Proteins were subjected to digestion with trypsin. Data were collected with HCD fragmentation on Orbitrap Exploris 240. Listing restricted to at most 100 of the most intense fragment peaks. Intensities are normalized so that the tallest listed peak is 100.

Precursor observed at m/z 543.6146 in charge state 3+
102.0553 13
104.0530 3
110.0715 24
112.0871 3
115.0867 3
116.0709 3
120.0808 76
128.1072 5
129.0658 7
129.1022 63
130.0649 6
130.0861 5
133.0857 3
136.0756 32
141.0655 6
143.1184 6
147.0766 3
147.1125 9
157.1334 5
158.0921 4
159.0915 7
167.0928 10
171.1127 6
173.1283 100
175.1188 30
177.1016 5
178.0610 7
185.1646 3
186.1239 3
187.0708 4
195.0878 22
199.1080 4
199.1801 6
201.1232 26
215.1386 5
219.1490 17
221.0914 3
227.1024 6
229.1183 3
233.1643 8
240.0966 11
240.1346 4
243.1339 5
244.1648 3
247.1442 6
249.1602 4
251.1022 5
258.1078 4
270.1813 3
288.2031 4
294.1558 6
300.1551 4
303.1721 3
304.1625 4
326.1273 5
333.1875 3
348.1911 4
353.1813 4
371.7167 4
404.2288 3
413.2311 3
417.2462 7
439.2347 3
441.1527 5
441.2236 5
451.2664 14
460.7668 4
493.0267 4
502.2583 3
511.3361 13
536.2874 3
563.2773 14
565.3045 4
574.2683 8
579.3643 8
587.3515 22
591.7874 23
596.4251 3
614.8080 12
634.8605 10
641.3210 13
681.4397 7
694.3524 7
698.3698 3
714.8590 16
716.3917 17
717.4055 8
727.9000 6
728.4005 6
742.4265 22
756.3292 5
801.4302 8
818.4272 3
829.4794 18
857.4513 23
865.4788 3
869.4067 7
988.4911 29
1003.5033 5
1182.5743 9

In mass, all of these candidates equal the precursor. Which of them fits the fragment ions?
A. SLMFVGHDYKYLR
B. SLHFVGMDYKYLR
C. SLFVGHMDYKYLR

C - SLFVGHMDYKYLR. The b and y ions that match come to 9 for A, 10 for B and 15 for C.

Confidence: 0.99
Peak assignments: 104.0530 [imm M], 110.0715 [imm H], 112.0871 [imm R-NH3], 120.0808 [imm F], 136.0756 [imm Y], 158.0921 [y1-NH3+], 167.0928 [int GH-CO], 173.1283 [a2+], 175.1188 [y1+], 195.0878 [int GH], 201.1232 [b2+], 219.1490 [int FV-CO], 247.1442 [int FV], 288.2031 [y2+], 294.1558 [int VGH], 326.1273 [int GHM], 348.1911 [b3+], 371.7167 [y5++], 417.2462 [int LFVG], 441.1527 [int GHMD], 441.2236 [int FVGH], 451.2664 [y3+], 563.2773 [y8++], 579.3643 [y4+], 591.7874 [y9++], 641.3210 [y10++], 714.8590 [y11++], 742.4265 [y5+], 857.4513 [y6+], 988.4911 [y7+], 1182.5743 [y9+]